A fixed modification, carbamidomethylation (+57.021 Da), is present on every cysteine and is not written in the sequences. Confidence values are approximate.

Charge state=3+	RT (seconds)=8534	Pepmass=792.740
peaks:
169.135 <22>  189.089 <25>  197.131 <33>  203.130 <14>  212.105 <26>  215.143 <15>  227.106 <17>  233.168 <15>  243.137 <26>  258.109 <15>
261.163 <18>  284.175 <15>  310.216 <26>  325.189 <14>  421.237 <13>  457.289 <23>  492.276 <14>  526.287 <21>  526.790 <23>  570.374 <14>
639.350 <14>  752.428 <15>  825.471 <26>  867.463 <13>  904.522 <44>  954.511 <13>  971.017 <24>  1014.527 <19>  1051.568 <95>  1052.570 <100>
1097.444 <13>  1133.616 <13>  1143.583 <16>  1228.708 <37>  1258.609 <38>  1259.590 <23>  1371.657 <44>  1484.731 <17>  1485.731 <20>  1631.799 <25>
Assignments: 284.175 (y2), 421.237 (y3), 492.276 (y4), 639.350 (y5), 752.428 (y6), 867.463 (y7), 1014.527 (y8), 1143.583 (y9), 1258.609 (y10), 1371.657 (y11), 1484.731 (y12), 1631.799 (y13), 971.017 (y16^2), 189.089 (b2), 258.109 (b3-H2O), 310.216 (int(PVI)), 457.289 (int(PVIF)), 570.374 (int(PVIFI)), 1485.731 (y12+i)
Candidates: {"TSSCPVIFILDEFDLFAHHK": 0.99}
Modifications: only the fixed ones
Elemental formula: C110H162N26O31S
Theoretical neutral mass: 2375.1620 Da
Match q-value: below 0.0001
Species: Homo sapiens
Precursor neutral mass: 2375.198 Da

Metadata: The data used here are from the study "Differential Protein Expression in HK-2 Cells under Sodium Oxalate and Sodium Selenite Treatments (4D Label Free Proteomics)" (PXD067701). Organism: Homo sapiens. The sample: strain: HK-2; material: cells. The digest was prepared with trypsin. The instrument in this experiment was Q Exactive; ions were fragmented by HCD.